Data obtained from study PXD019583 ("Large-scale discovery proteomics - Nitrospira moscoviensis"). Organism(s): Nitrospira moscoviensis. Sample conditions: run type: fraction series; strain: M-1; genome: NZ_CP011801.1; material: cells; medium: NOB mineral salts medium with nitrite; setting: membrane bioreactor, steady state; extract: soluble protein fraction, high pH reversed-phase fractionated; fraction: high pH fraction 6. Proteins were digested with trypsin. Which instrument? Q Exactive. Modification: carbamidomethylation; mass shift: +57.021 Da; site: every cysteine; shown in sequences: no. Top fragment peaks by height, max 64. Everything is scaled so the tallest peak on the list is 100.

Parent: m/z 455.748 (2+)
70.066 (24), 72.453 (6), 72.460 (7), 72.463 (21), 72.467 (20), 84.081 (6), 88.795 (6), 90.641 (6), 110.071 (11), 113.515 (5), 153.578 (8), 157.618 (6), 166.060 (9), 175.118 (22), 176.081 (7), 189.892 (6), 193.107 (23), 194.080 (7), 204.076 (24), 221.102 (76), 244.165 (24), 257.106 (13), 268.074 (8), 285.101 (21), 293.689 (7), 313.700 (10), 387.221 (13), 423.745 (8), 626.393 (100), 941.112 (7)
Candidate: M(ox)HPLIQR
Probability: 0.80
Alternatives: none close
Measured neutral mass: 909.481 Da
Matched peaks: 626.39 [y5], 221.10 [b2-CH4SO], 70.07 [imm. P], 175.12 [y1], 285.10 [b2], 257.11 [a2], 110.07 [imm. H], 313.70 [y5^2+]